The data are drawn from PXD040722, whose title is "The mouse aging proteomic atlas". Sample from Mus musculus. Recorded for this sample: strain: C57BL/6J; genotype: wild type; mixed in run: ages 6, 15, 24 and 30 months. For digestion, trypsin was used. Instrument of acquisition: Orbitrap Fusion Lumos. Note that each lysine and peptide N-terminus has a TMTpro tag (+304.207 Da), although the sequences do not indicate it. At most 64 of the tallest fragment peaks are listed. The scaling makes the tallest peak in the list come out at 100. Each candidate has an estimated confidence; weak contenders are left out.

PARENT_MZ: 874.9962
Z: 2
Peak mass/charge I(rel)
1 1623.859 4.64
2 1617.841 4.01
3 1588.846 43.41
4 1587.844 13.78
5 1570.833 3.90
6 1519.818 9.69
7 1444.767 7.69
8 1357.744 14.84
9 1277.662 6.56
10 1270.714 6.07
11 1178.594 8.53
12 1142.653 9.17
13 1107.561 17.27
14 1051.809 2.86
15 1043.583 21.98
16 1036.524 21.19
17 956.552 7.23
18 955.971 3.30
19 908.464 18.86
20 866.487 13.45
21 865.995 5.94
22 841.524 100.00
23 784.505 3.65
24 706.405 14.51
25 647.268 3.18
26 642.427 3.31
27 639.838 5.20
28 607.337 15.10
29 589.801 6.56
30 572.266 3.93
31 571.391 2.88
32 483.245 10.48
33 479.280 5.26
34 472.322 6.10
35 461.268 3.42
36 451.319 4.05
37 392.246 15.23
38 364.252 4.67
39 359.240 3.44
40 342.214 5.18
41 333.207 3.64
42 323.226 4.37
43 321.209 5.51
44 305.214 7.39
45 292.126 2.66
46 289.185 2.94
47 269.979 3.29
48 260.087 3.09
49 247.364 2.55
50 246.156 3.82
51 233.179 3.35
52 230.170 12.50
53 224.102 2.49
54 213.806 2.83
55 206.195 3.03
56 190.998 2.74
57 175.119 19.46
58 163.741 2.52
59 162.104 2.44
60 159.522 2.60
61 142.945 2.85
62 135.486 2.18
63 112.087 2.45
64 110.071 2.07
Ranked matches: {"SSQVSDGAAAVLLAR": "very strong"}
Mods: only the fixed ones; Molecular formula: C68[13C]7H130N20[15N]2O25; Calculated mass: 1747.9753 Da; Mass error: +1.5 ppm; Neutral mass: 1747.978 Da; Peptide ends: one end was not made by the enzyme; Order taken from the database: none
What each peak is: imm. R-NH3 (112.087); y1+ (175.119); y2+ (246.156); int(SDG) (260.087); cleaved tag (305.214); y3-NH3+ (342.214); y3+ (359.240); a1+ (364.252); b1+ (392.246); b2-H2O+ (461.268); y4+ (472.322); b2+ (479.280); y5+ (571.391); b3+ (607.337); y6+ (642.427); b4+ (706.405); y8+ (784.505); y9+ (841.524); p-H2O++ (865.995); p-NH3++ (866.487); b6+ (908.464); y10+ (956.552); b8+ (1036.524); y11+ (1043.583); b9+ (1107.561); y12+ (1142.653); b10+ (1178.594); y13+ (1270.714); b11+ (1277.662); y14+ (1357.744)